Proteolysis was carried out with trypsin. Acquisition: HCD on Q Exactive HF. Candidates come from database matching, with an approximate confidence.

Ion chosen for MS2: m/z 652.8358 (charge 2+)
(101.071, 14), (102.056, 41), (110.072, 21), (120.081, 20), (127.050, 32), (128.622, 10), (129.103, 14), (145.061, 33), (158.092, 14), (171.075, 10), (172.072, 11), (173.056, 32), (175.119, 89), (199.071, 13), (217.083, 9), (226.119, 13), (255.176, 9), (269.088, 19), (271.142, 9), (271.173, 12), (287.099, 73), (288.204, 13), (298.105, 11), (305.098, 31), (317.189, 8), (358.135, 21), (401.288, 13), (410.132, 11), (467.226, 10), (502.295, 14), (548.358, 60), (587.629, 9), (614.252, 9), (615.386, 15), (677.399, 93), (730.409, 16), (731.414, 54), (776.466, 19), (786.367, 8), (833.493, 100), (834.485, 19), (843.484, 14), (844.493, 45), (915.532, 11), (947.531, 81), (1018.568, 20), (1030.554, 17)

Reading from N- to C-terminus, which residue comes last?
Arginine (R)

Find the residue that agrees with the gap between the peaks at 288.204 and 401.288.
The distance between the peaks is 113.084, which fits the residue mass of leucine or isoleucine (L/I), 113.084.

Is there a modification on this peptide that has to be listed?
The answer is no.

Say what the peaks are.
y1 +R at 175.119, y2 +I at 288.204, y3 +L at 401.288, y4 +F at 548.358, y5 +E at 677.399, y6 +V at 776.466, y7 +G at 833.493, y8 +N at 947.531, y9 +A at 1018.568, b2 +DG at 173.056, b3 +N at 287.099, b4 +A at 358.135, y1-17 at 158.092, y2-17 at 271.173, b3-18 at 269.088, a2 at 145.061, int. GN at 172.072, int. NGV at 271.142, imm. E at 102.056, imm. F at 120.081

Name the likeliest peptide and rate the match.
DGNANGVEFLIR
Assignment confidence: 0.99

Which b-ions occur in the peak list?
b2, b3 and b4.